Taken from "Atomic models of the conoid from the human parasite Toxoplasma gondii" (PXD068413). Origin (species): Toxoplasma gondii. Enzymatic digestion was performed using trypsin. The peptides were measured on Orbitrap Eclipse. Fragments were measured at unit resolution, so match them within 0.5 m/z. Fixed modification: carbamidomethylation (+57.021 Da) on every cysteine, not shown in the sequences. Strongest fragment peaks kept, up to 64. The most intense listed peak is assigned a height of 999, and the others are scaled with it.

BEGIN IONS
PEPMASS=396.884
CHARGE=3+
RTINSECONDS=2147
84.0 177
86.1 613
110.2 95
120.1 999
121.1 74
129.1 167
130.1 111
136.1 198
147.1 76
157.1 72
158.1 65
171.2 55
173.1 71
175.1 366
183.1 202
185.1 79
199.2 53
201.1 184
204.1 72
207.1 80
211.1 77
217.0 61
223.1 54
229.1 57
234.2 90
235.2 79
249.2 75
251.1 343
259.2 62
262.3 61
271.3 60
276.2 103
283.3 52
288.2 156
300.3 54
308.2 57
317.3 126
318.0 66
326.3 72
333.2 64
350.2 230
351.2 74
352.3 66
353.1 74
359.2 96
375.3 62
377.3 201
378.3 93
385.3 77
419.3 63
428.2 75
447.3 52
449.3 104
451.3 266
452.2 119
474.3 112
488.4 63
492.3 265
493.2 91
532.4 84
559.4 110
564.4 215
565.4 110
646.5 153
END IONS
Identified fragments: 175.1 = y1 | 276.2 = y2 | 377.3 = y3 | 492.3 = y4 | 251.1 = b2 | 350.2 = b3 | 449.3 = b4 | 157.1 = y1-H2O | 259.2 = y2-NH3 | 474.3 = y4-H2O | 532.4 = b5-H2O | 359.2 = y3-H2O or y9(3+) | 86.1 = imm. L/I | 110.2 = imm. H | 120.1 = imm. F | 351.2 = b3 13C | 493.2 = y4 13C
Suggested sequence: LHVVTFDTTR, probability 99%
Mods: none
Chemical formula: C53H85N15O16
Share of listed intensity explained: 46%
Cleavages seen: 7 of 9
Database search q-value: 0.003
Taxon: Toxoplasma gondii
Measured neutral mass: 1187.630 Da